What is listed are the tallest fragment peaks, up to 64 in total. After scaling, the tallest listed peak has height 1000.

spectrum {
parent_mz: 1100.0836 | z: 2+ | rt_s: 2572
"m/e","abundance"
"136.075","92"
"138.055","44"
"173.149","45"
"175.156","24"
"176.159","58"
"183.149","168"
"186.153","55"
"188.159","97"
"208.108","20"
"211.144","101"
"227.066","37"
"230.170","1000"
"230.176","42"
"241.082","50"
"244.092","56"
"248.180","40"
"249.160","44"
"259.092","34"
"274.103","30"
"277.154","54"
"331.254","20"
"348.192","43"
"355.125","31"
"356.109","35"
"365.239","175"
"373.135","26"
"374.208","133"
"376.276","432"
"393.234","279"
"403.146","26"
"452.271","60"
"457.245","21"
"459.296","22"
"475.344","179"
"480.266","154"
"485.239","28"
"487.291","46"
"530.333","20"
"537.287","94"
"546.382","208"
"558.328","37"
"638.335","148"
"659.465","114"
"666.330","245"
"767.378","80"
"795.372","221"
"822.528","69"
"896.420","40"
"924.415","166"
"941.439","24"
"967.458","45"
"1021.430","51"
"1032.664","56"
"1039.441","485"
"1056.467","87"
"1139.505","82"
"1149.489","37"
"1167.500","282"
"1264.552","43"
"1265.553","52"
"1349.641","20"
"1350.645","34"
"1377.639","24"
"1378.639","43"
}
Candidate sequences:
* [+229.1629]-YSGEEEDQPIYLAVK[+229.1629] [very high]
Modifications: a TMT 6/10/11-plex tag on the N-terminus and a TMT 6/10/11-plex tag on K15; Formula: C94[13C]8H157N19[15N]2O32; Theoretical neutral mass: 2198.1513 Da; Error: +0.6 ppm; Protein match: Neudesin (Nenf, Q6IUR5); Location: 54-68; Protein's organism: Rattus norvegicus; Precursor neutral mass: 2198.153 Da
Assignments: {"y1 +K[+229.1629]": 376.28, "y2 +V": 475.34, "y3 +A": 546.38, "y4 +L": 659.47, "y5 +Y": 822.53, "y7 +PI": 1032.66, "b1 +[+229.1629]-Y": 393.23, "b2 +S": 480.27, "b3 +G": 537.29, "b4 +E": 666.33, "b5 +E": 795.37, "b6 +E": 924.42, "b7 +D": 1039.44, "b8 +Q": 1167.50, "b9 +P": 1264.55, "b10 +I": 1377.64, "b7-H2O": 1021.43, "b8-H2O": 1149.49, "a1": 365.24, "a2": 452.27, "a4": 638.34, "a5": 767.38, "a6": 896.42, "a8": 1139.51, "a10": 1349.64, "PI-CO internal": 183.15, "PI internal": 211.14, "EE-H2O internal": 241.08, "DQ internal": 244.09, "IY-CO internal": 249.16, "EE internal": 259.09, "SGE internal": 274.10, "IY internal": 277.15, "YLA internal": 348.19, "EDQ-H2O internal": 355.13, "EDQ internal": 373.14, "PIY internal": 374.21, "SGEE internal": 403.15, "PIYL internal": 487.29, "PIYLA internal": 558.33, "immonium Y": 136.08, "whole tag": 230.17, "b9 iso1": 1265.55}

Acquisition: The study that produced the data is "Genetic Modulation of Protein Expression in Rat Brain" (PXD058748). The sample was prepared from Rattus norvegicus. Sample details: material: whole brain. Digested with trypsin. The measurements used Orbitrap Fusion as the mass spectrometer and HCD for fragmentation.